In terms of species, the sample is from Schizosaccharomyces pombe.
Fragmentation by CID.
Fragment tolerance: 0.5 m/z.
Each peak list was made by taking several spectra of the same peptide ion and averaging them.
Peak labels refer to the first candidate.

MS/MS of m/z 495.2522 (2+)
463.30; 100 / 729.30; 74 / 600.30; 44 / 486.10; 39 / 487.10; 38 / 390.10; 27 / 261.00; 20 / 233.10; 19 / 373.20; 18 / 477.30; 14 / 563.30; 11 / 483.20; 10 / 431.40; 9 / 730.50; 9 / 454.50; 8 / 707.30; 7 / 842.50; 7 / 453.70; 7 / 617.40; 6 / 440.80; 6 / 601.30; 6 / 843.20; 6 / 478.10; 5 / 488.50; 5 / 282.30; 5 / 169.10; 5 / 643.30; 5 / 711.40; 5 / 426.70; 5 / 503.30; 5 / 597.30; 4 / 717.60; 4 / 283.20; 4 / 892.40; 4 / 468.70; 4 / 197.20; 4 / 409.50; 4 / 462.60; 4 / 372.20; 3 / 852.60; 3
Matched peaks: 373.20 (y3) | 600.30 (y5) | 729.30 (y6) | 842.50 (y7) | 261.00 (b2) | 390.10 (b3) | 503.30 (b4) | 617.40 (b5) | 843.20 (b7) | 711.40 (y6-18) | 372.20 (b3-18) | 233.10 (a2) | 486.10 (precursor-18^2) | 601.30 (y5+i)
Candidate sequences:
1. M[Oxidation]LEINPEK [99%]
Bonds covered: 6 of 7
From protein: Serine/threonine-protein kinase cds1 (cds1, Q09170)
Species: Schizosaccharomyces pombe